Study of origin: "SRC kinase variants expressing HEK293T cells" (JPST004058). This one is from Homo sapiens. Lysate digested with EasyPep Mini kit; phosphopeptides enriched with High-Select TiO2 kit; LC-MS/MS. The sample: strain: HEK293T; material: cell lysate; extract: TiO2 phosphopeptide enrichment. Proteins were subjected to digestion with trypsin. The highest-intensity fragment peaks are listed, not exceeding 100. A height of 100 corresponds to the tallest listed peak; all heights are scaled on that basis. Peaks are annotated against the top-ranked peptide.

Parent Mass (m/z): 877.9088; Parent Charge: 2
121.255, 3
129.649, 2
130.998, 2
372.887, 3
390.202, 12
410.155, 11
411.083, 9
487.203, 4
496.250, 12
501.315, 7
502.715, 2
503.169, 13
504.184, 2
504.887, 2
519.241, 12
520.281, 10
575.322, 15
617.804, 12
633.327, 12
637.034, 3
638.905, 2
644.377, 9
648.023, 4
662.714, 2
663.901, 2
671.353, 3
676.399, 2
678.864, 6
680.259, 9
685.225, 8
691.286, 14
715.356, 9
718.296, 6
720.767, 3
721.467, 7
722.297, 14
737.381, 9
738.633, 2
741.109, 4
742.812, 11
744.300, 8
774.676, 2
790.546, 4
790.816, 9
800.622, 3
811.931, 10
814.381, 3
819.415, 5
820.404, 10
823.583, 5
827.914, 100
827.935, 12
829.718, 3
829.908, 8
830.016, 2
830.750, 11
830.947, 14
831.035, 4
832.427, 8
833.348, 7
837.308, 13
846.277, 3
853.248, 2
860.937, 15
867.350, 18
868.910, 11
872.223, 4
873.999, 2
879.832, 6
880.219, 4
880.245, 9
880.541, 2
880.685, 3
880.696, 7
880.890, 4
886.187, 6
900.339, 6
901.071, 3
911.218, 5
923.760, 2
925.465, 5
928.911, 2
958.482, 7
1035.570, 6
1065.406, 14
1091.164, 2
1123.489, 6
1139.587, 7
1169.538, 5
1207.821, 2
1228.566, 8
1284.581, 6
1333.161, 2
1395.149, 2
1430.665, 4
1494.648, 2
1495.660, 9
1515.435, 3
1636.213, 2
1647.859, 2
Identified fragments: 390.20 [y3+], 519.24 [y4+], 868.91 [p-H2O++], 715.36 [y6-H3PO4+], 958.48 [y8-H3PO4+], 1284.58 [y10+], 1123.49 [b9+], 1169.54 [y9+], 925.47 [b8-NH3+], 1430.67 [y12-H3PO4+], 814.38 [b7+], 1494.65 [b12+]
Suggested sequence: LLDEDLDKT(+79.97)LEENK
How sure: 90%
Modifications: phosphorylation on T9; Formula: C71H120N17O32P; Bond coverage: 7 of 13; Protein match: Kinesin-like protein KIF20B (KIF20B, Q96Q89); Residues: 552-565; Precursor neutral mass: 1753.803 Da; Order not fixed by the main ion series: L1-E4, L6-D7, K8-T9, N13-K14